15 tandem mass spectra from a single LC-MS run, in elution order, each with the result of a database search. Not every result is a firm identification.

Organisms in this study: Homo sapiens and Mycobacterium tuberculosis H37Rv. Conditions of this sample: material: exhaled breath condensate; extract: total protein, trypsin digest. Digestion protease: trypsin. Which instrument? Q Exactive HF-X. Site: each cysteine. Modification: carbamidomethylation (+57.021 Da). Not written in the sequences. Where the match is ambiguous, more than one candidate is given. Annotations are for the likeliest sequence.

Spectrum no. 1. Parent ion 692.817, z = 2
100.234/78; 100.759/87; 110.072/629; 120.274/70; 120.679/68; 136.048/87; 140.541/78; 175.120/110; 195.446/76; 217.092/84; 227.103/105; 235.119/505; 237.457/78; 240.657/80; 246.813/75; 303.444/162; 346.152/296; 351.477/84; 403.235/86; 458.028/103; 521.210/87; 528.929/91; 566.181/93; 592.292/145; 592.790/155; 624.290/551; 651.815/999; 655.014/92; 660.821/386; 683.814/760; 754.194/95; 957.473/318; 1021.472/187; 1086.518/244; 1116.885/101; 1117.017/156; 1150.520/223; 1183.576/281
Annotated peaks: none made
Assignment: no reliable match

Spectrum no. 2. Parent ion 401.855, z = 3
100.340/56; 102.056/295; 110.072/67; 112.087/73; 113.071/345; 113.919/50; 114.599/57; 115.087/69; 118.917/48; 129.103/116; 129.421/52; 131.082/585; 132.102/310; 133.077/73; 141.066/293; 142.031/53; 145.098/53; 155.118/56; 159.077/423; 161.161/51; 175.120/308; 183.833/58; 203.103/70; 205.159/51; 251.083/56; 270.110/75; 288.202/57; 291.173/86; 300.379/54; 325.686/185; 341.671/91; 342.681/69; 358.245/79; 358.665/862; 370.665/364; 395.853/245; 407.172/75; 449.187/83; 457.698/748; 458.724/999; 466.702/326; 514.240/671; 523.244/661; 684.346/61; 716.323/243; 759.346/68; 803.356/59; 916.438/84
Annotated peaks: none made
Assignment: no peptide assigned

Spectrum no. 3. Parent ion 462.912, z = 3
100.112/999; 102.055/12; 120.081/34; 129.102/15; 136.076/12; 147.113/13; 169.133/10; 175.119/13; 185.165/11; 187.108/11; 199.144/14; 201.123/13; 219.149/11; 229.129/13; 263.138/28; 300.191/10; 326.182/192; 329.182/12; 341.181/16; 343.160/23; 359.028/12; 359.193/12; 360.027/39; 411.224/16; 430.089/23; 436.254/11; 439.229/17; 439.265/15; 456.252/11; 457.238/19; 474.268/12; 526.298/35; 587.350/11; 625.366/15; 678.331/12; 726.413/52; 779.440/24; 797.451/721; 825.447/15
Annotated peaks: none made
Assignment: no reliable match

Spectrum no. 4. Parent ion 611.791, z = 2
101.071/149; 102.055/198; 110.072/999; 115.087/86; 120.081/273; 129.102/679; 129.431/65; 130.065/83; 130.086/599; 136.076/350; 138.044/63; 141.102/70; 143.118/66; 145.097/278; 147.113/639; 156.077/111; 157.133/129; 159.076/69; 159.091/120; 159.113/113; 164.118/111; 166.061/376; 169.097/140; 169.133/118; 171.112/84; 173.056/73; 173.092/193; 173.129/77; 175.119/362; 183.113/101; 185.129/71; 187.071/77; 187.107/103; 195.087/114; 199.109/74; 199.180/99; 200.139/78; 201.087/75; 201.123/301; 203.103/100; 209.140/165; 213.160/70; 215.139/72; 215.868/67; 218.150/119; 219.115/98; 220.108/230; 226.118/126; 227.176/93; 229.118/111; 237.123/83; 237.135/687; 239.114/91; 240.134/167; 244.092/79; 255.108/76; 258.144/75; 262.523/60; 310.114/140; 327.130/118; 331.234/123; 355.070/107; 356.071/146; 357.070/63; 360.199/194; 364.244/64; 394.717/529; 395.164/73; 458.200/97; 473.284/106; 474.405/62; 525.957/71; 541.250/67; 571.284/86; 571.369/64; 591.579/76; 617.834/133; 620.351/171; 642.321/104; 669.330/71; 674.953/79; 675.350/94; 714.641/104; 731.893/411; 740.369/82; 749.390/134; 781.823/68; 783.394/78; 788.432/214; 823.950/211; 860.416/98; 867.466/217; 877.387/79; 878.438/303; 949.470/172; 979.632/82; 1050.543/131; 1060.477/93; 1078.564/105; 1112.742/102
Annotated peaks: {"175.12": "y1+", "360.20": "y4+", "473.28": "y5+", "620.35": "y6+", "749.39": "y7+", "878.44": "y8+", "949.47": "y9+", "173.06": "b2+", "327.13": "b4-H2O+", "102.06": "imm(E)", "120.08": "imm(F)"}
Assignment: GDTAEEFLGGAR
Posterior probability: 0.90

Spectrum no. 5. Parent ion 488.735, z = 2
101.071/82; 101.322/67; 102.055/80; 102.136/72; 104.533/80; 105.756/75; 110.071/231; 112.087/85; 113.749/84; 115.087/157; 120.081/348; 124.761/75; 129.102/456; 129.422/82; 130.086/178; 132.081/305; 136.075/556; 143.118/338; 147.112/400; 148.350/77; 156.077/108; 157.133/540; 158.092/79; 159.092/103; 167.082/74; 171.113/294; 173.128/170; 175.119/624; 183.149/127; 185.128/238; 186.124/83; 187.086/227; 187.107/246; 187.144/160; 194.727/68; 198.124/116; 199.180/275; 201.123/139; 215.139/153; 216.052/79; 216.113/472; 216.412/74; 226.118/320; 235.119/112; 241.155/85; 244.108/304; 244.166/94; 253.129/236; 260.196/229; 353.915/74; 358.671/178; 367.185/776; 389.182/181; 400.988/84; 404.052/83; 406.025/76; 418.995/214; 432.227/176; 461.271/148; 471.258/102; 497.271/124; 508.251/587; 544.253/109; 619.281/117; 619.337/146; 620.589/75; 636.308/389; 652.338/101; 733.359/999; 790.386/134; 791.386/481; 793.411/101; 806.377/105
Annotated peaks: {"175.12": "y1+", "508.25": "y4+", "636.31": "y5+", "733.36": "y6+", "367.19": "y6++", "244.11": "b2+", "158.09": "y1-NH3+", "619.28": "y5-NH3+", "358.67": "y6-NH3++", "216.11": "a2+", "101.07": "imm(Q)", "112.09": "imm(R-NH3)", "120.08": "imm(F)", "159.09": "imm(W)"}
Assignment: GWPQFADR
Posterior probability: 0.65

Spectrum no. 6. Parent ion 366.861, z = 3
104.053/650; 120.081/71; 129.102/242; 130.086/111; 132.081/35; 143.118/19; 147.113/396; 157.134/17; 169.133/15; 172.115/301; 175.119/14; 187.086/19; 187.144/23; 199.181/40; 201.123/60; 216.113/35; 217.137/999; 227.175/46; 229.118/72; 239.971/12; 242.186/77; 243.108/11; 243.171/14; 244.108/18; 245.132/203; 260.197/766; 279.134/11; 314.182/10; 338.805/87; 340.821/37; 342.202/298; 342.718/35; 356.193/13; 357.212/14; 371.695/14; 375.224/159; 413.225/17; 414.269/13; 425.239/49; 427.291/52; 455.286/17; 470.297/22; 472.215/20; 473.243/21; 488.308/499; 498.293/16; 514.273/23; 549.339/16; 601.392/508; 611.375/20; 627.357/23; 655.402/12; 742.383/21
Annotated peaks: {"175.12": "y1+", "413.23": "y3+", "514.27": "y4+", "627.36": "y5+", "314.18": "y5++", "742.38": "y6+", "371.70": "y6++", "244.11": "b2+", "472.22": "b4+", "216.11": "a2+"}
Assignment: GWLDLTHTR
Posterior probability: 0.80

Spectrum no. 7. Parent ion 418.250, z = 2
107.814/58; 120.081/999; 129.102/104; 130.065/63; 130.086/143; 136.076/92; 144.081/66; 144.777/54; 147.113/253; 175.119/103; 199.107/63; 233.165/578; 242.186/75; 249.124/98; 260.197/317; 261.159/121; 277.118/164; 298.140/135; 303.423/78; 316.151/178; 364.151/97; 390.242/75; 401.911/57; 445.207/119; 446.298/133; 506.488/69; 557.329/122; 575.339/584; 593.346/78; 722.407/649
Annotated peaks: {"147.11": "y1+", "260.20": "y2+", "446.30": "y4+", "575.34": "y5+", "722.41": "y6+", "261.16": "b2+", "129.10": "y1-H2O+", "130.09": "y1-NH3+", "242.19": "y2-H2O+", "557.33": "y5-H2O+", "233.17": "a2+", "249.12": "int(FE-CO)", "277.12": "int(FE)", "298.14": "int(ESV-H2O)", "316.15": "int(ESV)", "364.15": "int(FES)", "120.08": "imm(F)"}
Assignment: LFESVLK
Posterior probability: 0.85

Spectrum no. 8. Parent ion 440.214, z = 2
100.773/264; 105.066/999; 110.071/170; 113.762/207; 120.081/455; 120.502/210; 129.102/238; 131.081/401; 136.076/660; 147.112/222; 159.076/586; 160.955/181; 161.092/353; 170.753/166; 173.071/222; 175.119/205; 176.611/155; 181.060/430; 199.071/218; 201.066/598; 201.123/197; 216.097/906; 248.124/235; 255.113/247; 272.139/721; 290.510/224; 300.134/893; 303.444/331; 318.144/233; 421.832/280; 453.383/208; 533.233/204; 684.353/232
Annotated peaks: none made
Assignment: none found

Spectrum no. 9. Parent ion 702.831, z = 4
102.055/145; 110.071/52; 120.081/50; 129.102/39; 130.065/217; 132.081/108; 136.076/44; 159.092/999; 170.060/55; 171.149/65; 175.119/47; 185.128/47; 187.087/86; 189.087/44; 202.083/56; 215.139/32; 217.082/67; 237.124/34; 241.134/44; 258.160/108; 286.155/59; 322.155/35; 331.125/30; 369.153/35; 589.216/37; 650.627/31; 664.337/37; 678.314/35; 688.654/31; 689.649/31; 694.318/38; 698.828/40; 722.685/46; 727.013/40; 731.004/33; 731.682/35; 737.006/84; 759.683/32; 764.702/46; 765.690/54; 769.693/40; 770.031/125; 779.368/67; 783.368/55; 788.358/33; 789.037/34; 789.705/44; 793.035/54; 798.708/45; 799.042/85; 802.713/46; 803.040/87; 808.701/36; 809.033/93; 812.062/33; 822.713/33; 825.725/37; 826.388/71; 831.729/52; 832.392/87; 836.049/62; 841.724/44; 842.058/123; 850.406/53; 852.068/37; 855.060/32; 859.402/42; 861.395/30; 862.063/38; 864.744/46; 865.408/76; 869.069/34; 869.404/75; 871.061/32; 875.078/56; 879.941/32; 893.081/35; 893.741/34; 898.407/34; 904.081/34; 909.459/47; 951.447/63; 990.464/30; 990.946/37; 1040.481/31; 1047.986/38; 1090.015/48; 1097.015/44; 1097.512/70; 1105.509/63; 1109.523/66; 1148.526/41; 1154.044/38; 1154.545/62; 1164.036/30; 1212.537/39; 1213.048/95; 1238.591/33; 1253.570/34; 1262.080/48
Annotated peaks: none made
Assignment: no reliable match

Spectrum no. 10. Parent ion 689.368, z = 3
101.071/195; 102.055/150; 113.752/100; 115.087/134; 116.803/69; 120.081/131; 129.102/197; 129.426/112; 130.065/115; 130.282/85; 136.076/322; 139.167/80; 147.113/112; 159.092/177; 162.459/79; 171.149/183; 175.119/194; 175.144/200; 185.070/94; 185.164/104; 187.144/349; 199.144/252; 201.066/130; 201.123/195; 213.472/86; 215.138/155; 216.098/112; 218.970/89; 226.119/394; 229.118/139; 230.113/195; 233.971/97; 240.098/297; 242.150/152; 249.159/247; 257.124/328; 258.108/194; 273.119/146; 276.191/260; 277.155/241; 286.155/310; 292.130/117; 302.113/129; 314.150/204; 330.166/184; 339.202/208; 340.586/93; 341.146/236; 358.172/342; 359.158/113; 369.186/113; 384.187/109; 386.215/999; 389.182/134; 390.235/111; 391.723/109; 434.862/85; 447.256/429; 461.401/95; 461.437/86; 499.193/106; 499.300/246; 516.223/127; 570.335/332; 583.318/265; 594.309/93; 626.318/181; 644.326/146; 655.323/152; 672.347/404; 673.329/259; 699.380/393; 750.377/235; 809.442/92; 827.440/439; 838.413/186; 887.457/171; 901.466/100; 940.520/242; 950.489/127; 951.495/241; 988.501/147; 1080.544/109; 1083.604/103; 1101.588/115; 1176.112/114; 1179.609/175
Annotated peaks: none made
Assignment: no confident match

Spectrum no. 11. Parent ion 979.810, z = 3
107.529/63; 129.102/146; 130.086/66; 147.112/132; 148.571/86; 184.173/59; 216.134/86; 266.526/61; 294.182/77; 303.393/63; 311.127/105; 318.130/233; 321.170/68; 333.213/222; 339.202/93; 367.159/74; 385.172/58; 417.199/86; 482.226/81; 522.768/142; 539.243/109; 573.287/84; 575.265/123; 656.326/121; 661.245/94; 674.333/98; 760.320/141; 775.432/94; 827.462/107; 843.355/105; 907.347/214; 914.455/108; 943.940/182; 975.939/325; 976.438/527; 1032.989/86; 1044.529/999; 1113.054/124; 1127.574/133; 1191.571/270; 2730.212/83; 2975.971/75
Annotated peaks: {"147.11": "y1+", "333.21": "y3+", "775.43": "y7+", "1044.53": "y10+", "522.77": "y10++", "1191.57": "y11+", "975.94": "y18++", "318.13": "b3+", "417.20": "b4+", "575.27": "b6+", "674.33": "b7+", "129.10": "y1-H2O+", "130.09": "y1-NH3+", "943.94": "y18-CH4SO++", "656.33": "b7-H2O+", "385.17": "int(PEGT)", "661.25": "int(PEGTEM[Oxidation])", "976.44": "y18++ M+1"}
Assignment: TTDVTGVVTLPEGTEM[Oxidation]VM[Oxidation]PGDNTNISVK
Posterior probability: 0.90

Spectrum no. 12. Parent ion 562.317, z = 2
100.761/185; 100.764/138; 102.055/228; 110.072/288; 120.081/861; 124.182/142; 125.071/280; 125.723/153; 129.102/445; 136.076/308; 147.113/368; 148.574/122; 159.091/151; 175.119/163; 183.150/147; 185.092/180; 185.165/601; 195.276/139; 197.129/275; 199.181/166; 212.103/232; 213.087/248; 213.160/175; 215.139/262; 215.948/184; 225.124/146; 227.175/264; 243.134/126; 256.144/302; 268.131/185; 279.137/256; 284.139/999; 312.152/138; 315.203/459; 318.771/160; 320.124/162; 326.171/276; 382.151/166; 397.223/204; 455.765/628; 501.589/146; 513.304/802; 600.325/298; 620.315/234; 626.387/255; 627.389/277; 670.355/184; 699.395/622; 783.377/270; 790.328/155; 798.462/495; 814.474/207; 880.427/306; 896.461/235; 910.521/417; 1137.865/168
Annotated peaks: {"175.12": "y1+", "600.33": "y5+", "699.40": "y6+", "798.46": "y7+", "213.09": "b2+", "326.17": "b3+", "185.09": "a2+", "159.09": "imm(W)"}
Assignment: DPLVVAWPAR
Posterior probability: 0.75

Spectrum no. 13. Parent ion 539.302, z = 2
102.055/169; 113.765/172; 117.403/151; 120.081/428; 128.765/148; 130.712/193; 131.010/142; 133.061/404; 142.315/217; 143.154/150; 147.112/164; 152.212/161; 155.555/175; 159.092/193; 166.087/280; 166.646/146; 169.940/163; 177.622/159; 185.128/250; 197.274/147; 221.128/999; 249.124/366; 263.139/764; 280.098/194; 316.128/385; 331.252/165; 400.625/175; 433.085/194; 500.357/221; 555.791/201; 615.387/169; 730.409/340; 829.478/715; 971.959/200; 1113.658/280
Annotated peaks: {"500.36": "y4+", "615.39": "y5+", "730.41": "y6+", "829.48": "y7+", "249.12": "b2+", "221.13": "a2+", "120.08": "imm(F)"}
Assignment: TFVDDLLVR
Posterior probability: 0.85

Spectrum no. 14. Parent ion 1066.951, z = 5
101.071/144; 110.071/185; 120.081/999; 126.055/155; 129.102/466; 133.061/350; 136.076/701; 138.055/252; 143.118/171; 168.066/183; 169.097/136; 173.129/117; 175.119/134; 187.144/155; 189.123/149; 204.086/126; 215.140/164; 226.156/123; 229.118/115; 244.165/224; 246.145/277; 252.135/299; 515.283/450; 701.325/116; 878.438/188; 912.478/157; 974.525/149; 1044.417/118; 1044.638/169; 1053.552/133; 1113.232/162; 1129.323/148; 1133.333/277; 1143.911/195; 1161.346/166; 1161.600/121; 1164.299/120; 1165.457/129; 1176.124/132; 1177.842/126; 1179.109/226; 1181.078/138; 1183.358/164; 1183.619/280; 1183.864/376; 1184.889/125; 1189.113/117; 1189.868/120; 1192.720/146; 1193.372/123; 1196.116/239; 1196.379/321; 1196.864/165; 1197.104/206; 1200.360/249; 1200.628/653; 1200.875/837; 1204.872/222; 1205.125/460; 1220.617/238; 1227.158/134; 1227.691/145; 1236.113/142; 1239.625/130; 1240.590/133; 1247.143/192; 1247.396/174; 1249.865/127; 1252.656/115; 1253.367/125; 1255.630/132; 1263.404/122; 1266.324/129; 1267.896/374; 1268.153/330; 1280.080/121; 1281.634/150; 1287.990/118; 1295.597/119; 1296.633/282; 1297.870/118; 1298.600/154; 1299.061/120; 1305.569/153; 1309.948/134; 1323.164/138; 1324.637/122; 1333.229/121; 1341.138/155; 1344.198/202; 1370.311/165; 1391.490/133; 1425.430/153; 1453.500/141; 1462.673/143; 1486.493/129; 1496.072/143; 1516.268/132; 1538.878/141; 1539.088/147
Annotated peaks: none made
Assignment: none found

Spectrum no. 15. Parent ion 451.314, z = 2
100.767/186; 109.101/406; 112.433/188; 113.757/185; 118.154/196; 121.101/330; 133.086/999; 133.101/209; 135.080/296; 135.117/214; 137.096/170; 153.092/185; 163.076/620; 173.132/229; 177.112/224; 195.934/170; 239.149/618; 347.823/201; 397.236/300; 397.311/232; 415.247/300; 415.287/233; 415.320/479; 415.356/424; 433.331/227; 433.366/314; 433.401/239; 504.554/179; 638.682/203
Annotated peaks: none made
Assignment: not identified